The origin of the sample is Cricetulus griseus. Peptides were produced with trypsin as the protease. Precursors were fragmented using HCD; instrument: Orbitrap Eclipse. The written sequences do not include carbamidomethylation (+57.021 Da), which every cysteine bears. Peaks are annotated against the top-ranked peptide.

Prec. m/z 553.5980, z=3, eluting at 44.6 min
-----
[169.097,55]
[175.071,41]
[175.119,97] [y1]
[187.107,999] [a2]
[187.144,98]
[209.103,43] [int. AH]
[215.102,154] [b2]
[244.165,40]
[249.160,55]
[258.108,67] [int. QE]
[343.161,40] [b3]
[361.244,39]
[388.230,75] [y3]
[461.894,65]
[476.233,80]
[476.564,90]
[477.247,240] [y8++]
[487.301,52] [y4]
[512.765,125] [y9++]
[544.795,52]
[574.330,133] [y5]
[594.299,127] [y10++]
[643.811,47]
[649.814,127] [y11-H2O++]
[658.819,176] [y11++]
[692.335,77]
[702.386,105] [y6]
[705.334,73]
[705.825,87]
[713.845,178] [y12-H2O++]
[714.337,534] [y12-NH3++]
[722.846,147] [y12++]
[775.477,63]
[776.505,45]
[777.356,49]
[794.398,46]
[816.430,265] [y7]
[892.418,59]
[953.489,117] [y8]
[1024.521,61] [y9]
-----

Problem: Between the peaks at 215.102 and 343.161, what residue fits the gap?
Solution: The match is glutamine (Q): gap 128.059, residue mass 128.059.

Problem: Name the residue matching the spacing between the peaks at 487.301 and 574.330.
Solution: The gap comes to 87.029. The residue that fits is serine (S), residue mass 87.032.

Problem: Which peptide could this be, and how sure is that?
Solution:
* DVQEYAHNQSVNVR (99%)